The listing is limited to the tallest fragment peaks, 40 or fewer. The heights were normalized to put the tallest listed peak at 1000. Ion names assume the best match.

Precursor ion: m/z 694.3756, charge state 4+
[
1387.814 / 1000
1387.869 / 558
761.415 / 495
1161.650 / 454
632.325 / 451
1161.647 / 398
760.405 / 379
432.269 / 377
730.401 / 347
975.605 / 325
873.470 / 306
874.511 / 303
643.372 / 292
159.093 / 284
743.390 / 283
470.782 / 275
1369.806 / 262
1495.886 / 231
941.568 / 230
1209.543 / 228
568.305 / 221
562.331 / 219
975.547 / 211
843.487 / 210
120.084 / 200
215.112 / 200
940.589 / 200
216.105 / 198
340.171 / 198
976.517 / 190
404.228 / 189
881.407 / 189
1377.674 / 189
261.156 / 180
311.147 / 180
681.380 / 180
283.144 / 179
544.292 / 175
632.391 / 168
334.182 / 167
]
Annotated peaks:
261.156,y2 +NK
730.401,y6
843.487,y7 +L
470.782,y8++ +P
544.292,y9++ +F
643.372,y11++ +PT
1495.886,y13 +PL
Putative peptide: VDVFTANTSLSSGPLPTFPLEQLVNK
Confidence: 0.90
Modifications: none; Matched intensity: 15%; Bond coverage: 7 of 25; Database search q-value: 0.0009; Protein: Villin-1 (Vil1, Q62468); Location: 750-775; Observed mass: 2773.473 Da

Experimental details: Sample: Mus musculus. The study asks how a p300 S89A knock-in point mutation, which shifts beta-catenin coactivator usage from p300 to CBP, changes the mouse intestine. Global label-free proteomics of intestinal tissue compared S89A knock-in mice with wild type mice. Methanol whole-cell extracts of mouse intestinal tissue, dried and trypsin-digested, desalted; nanoLC on a 700 mm C18 ULTRON HF-ODS column with a TripleTOF 5600; label-free quantification with 2DICAL and a Mascot search. Peptides were generated by digestion with trypsin. Instrument: TripleTOF 5600.